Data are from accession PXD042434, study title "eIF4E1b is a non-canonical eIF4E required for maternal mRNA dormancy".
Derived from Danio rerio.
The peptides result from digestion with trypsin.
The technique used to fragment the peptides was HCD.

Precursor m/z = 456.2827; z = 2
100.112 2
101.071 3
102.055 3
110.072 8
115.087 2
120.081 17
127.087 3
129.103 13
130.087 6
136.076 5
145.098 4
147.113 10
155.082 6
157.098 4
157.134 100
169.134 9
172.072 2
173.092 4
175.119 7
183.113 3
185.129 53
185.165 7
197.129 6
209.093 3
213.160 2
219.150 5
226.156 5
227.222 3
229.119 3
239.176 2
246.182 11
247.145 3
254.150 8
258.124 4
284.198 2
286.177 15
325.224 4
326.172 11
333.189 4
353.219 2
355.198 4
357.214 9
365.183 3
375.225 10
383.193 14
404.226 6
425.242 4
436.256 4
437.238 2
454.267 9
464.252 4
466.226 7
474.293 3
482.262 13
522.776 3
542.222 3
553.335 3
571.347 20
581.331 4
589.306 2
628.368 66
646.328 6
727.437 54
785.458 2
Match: ALVGPVEVK (confidence 0.99)
Modified residues: none | Share of listed intensity explained: 74% | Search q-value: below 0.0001 | Protein: Zona pellucida sperm-binding protein 3 (zp3, Q9PWC7) | Residues: 416-424 | Order taken from the database: A1-L2
Marked peaks: 102.055 immonium E | 127.087 int(GP-CO) | 129.103 y_1-H2O | 130.087 y_1-NH3 | 147.113 y_1 | 155.082 int(GP) | 157.098 int(VG) | 157.134 a_2 | 169.134 int(PV-CO) | 185.129 b_2 | 185.165 int(LV-CO) | 197.129 int(PV) | 213.160 int(LV) | 229.119 int(VE) | 246.182 y_2 | 254.150 int(VGP) | 284.198 b_3 | 286.177 y_5(2+) | 326.172 int(PVE) | 353.219 int(VGPV) | 357.214 y_3-H2O | 375.225 y_3 | 383.193 int(GPVE) | 425.242 int(PVEV) | 474.293 y_4 | 553.335 y_5-H2O | 571.347 y_5 | 628.368 y_6 | 727.437 y_7